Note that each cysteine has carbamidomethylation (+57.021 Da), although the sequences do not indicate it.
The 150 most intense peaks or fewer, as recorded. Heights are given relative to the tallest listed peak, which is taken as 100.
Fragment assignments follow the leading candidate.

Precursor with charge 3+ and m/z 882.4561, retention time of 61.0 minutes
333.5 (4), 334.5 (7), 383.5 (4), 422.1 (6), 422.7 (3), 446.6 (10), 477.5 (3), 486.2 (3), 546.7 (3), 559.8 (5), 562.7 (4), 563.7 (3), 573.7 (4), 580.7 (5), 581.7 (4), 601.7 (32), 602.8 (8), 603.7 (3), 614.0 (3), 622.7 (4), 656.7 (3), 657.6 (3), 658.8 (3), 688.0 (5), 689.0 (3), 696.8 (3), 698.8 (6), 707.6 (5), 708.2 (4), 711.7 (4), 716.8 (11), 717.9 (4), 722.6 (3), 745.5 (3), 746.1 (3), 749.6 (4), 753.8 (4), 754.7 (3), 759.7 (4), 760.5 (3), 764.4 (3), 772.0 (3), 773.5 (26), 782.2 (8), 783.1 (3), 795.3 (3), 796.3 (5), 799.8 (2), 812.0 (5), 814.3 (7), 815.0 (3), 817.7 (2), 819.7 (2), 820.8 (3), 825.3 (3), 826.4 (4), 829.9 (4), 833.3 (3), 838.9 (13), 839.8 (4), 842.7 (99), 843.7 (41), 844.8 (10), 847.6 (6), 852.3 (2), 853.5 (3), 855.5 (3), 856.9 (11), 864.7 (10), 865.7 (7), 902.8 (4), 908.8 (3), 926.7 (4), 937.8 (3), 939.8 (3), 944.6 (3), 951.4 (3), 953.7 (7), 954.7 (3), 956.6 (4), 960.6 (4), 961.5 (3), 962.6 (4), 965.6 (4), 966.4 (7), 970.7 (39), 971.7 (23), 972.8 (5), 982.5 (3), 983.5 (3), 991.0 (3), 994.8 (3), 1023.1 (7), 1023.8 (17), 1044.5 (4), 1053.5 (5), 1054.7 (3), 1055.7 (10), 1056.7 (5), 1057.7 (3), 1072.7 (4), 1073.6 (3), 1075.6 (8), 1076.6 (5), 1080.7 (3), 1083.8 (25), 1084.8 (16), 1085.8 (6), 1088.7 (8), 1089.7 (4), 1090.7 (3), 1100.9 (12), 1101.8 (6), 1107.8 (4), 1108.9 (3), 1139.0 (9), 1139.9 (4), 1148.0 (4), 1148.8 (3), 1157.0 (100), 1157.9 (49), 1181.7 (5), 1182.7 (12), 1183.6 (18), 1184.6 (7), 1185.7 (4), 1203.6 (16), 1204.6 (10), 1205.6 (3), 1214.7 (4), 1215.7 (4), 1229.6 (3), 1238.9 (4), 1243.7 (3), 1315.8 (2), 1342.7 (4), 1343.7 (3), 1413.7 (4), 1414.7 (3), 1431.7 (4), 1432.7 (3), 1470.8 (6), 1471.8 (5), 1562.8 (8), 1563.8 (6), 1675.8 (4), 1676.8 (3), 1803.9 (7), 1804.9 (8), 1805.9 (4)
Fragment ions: 333.5 (y3) | 334.5 (b3) | 446.6 (y4) | 601.7 (b6) | 602.8 (b6 M+1) | 716.8 (b14^2+ or b7) | 838.9 (b16^2+) | 842.7 (y7) | 843.7 (y7 M+1) | 926.7 (b9) | 970.7 (y8) | 971.7 (y8 M+1) | 1055.7 (b10) | 1056.7 (b10 M+1) | 1083.8 (y9) | 1084.8 (y9 M+1) | 1100.9 (b20^2+) | 1157.0 (y21^2+)
Best hit: GIYPAVDPLESTSTMLQPWILGEK
ID confidence: 0.99
Runners-up: -
Modified residues: none; Theoretical neutral mass: 2644.3458 Da; Intensity explained: 41%; Backbone bonds with an ion: 9 of 23; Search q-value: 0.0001; Stretches of unproven order: G1-Y3, P4-V6, D7-L9, S11-M15, P18-I20, G22-K24

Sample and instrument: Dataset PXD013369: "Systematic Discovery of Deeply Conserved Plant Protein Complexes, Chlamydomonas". Species: Chlamydomonas reinhardtii. Recorded for this sample: run type: fraction series; material: whole cells; fraction: 50. The enzyme used for digestion was trypsin. How were the ions fragmented? By CID. The fragment scans are low resolution (about ±0.5 m/z).